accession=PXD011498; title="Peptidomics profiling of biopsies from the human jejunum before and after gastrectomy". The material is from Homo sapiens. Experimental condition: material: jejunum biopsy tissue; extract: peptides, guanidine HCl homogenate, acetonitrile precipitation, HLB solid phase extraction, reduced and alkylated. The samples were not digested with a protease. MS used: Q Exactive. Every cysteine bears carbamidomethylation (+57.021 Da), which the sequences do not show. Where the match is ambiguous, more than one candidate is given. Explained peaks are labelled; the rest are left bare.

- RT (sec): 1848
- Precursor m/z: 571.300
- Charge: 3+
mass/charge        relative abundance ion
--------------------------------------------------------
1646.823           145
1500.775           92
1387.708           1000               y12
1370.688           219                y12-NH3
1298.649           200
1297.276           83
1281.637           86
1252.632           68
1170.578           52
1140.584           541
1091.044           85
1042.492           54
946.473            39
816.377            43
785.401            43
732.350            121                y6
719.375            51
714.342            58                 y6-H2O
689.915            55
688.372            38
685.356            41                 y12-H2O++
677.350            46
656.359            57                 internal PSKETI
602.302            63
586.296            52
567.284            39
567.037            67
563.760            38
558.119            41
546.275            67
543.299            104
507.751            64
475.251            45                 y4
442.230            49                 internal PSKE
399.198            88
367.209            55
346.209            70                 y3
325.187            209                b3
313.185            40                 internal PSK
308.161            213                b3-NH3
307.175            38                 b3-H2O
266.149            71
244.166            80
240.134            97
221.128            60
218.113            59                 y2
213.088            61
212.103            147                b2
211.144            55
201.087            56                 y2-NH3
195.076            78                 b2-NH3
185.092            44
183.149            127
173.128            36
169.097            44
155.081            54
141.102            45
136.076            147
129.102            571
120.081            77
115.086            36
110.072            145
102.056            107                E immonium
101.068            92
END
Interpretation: NPLPSKETIEQEKQA (99%)
Mods: none | Molecular formula: C73H122N20O27 | Bonds covered: 6 of 14 | Protein match: Thymosin beta-4 (TMSB4X, P62328) | Position in protein: 27-41 | Observed mass: 1710.878 Da | Order not fixed by the main ion series: N1-P2, P4-I9, E10-Q11, Q14-A15